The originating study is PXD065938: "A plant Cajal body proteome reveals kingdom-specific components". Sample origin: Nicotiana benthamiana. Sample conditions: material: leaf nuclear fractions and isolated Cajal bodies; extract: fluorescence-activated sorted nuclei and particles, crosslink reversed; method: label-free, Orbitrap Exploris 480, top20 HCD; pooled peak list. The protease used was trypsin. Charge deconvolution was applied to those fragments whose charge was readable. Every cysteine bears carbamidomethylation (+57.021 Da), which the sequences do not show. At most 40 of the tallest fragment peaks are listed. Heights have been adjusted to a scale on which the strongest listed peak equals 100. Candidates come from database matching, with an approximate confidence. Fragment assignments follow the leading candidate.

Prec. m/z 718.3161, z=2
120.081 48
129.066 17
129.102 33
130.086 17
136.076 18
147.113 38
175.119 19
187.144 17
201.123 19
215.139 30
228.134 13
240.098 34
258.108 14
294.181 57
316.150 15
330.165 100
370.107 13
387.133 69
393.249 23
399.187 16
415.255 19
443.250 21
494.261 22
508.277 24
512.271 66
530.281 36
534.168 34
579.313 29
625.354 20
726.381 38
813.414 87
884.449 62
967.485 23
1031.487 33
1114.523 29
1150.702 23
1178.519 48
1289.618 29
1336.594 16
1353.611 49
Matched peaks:
- 120.081: imm. F
- 129.102: y1-18
- 130.086: y1-17
- 147.113: y1
- 240.098: b2-18
- 258.108: b2
- 294.181: y2
- 387.133: b3-18
- 393.249: y3
- 508.277: y4
- 534.168: b4-18
- 579.313: y5
- 726.381: y6
- 813.414: y7
- 884.449: y8
- 967.485: y9-64
- 1031.487: y9
- 1114.523: y10-64
- 1178.519: y10
Proposed peptide: EQM[+15.9949]M[+15.9949]ASFADVFK 99%
PTMs: oxidation on M3 and oxidation on M4
Formula: C62H94N14O21S2
Monoisotopic mass: 1434.6159 Da
Share of listed intensity explained: 56%
Backbone bonds with an ion: 10 of 11
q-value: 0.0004
Precursor neutral mass: 1434.618 Da